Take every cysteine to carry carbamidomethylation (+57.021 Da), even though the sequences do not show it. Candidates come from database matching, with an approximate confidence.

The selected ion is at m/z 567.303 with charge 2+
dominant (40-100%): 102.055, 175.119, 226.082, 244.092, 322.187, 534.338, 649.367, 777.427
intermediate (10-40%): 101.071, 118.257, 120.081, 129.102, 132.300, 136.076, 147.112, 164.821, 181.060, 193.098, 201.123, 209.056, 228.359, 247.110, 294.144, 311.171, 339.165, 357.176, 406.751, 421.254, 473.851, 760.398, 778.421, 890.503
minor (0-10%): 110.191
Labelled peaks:
m/z 175.119: y1
m/z 322.187: y2
m/z 421.254: y3
m/z 534.338: y4
m/z 649.367: y5
m/z 777.427: y6
m/z 890.503: y7
m/z 244.092: b2
m/z 357.176: b3
m/z 760.398: y6-17
m/z 226.082: b2-18
m/z 339.165: b3-18
m/z 102.055: a1
m/z 101.071: imm(Q)
m/z 120.081: imm(F)
Suggested sequence: ENIQDLVFR - firm, 99%
Elemental formula: C50H80N14O16
Share of listed intensity explained: 70%
Cleavages seen: 7 of 8
Protein's organism: Homo sapiens
Neutral mass: 1132.591 Da
Order not fixed by the main ion series: E1-N2

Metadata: organism=Homo sapiens. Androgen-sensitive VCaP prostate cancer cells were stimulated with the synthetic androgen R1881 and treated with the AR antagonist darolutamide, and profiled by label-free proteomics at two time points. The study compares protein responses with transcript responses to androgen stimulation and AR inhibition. Sample details: strain: VCaP; material: prostate cancer cell line. Enzyme: trypsin. Acquisition details: instrument Q Exactive Plus, fragmentation HCD.